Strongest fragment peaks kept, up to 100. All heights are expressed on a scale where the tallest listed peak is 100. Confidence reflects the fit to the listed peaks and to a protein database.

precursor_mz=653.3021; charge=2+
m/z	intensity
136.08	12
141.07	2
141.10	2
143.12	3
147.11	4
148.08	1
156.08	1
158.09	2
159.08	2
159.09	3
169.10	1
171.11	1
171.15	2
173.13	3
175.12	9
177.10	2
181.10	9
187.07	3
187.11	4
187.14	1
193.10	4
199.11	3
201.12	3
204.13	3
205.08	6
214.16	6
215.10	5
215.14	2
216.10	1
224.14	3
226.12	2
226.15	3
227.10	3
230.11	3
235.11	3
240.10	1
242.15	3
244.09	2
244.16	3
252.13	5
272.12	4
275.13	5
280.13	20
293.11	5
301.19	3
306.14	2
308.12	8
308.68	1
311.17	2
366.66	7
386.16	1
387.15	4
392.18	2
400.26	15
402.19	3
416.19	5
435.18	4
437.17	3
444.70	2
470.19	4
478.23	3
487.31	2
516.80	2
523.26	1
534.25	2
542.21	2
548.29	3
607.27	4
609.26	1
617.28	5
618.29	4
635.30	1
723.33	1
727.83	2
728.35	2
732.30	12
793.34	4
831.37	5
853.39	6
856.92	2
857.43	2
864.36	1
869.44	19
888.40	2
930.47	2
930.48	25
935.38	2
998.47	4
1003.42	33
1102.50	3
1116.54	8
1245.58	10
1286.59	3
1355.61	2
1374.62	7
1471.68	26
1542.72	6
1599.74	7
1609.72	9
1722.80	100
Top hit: (+57.02)-SYEPQEDPGVK (35%)
Neutral mass: 1304.590 Da
Annotation: a(2)+ at 280.13 | y(8)+ at 869.44 | y(4)+ at 400.26 | immonium Y at 136.08 | b(2)+ at 308.12 | y(9)+ at 998.47 | y(1)+ at 147.11 | b(3)+ at 437.17

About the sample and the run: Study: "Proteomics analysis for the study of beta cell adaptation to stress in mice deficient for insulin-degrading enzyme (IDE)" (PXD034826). The sample was prepared from Mus musculus. Sample conditions: strain: NOD; material: pancreatic islets. Peptides were produced with trypsin as the protease. Mass spectrometer used: timsTOF. Charge deconvolution was applied to those fragments whose charge was readable.